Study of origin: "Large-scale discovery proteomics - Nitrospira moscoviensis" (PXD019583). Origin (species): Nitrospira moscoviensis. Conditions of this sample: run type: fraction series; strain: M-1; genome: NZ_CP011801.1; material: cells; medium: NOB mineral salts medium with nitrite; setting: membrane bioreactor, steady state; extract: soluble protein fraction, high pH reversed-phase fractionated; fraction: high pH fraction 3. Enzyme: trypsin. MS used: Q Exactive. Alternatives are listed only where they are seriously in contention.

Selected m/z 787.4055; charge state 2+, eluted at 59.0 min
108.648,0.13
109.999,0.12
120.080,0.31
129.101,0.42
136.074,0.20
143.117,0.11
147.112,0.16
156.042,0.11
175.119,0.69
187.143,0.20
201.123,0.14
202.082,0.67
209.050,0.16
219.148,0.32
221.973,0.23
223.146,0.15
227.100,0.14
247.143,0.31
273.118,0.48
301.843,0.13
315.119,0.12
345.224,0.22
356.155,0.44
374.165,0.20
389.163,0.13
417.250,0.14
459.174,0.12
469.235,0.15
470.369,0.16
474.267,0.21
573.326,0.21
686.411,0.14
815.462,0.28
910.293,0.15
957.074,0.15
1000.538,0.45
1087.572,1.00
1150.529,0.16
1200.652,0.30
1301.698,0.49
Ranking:
1. NSATLSGQEIVEAVR [good]
PTMs: none | Chemical formula: C65H112N20O25 | Error: -9.1 ppm | Cleavages seen: 10 of 14 | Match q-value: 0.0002 | Measured neutral mass: 1572.796 Da | Order not fixed by the main ion series: N1-S2, G7-Q8, I10-V11, A13-V14
Annotation: 175.119 = y1, 201.123 = internal LS, 202.082 = b2, 273.118 = b3, 345.224 = y3, 356.155 = b4-H2O, 374.165 = b4, 469.235 = b5-H2O, 474.267 = y4, 686.411 = y6, 815.462 = y7, 1000.538 = y9, 1087.572 = y10, 1200.652 = y11, 1301.698 = y12